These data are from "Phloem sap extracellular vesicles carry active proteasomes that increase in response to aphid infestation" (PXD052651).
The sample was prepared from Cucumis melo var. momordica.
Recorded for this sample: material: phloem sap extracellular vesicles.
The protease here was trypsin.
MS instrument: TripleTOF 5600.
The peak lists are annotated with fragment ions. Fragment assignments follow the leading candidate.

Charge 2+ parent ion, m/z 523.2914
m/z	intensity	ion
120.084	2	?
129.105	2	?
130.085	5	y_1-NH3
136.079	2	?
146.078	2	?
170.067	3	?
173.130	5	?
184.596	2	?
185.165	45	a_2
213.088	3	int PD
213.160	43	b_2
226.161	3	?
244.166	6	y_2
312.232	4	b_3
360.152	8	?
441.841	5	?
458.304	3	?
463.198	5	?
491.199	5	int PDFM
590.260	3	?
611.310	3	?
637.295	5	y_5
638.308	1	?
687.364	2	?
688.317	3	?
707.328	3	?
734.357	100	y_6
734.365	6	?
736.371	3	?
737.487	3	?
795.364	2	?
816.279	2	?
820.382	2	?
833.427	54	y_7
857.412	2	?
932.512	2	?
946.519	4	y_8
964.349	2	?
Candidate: VIVPDFMPK (prob. 99%)
Theoretical neutral mass: 1044.5678 Da | Error: +0.4 ppm | Share of listed intensity explained: 79% | Bonds covered: 5 of 8 | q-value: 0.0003 | Protein: E1 ubiquitin-activating enzyme (E5676_scaffold615G00120, A0A5A7VQ32) | Residues: 894-902 | Neutral mass: 1044.568 Da | Stretches of unproven order: D5-M7, P8-K9